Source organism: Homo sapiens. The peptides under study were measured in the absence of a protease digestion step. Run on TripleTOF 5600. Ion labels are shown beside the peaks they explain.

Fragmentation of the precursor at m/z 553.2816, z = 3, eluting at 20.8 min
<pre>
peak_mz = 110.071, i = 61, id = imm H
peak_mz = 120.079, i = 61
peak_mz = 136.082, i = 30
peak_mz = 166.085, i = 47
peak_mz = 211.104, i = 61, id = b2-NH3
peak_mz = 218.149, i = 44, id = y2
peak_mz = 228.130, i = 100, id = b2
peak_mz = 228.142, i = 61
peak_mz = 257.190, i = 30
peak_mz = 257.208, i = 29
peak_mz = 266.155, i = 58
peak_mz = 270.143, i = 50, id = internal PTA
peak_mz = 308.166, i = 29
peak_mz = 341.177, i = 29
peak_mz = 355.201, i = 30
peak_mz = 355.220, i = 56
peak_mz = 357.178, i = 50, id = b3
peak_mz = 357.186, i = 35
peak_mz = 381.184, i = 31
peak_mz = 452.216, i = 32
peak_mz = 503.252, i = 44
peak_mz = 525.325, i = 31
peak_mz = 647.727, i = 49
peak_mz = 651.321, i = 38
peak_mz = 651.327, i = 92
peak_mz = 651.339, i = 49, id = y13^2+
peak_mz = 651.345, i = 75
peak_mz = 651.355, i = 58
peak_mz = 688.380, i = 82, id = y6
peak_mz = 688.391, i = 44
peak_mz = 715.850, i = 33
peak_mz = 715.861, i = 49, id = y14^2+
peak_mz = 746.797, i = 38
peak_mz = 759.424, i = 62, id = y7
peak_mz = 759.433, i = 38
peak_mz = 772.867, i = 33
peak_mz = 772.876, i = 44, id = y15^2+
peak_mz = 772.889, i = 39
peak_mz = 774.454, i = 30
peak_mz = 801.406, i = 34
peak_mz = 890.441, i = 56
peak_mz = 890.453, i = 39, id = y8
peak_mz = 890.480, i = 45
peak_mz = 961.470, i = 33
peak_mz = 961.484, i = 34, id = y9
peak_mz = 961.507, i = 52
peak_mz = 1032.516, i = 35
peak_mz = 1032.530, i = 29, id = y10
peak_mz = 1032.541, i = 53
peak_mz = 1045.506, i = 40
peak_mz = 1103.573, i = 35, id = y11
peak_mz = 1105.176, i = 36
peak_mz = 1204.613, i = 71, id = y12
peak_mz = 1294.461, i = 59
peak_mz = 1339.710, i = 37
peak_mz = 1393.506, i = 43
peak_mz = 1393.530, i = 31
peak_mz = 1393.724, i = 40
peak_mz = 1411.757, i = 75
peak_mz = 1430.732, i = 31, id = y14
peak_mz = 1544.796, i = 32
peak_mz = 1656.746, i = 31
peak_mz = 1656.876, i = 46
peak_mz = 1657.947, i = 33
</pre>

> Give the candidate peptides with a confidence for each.
1. INEPTAAAMAYGLHKA (prob. 99%)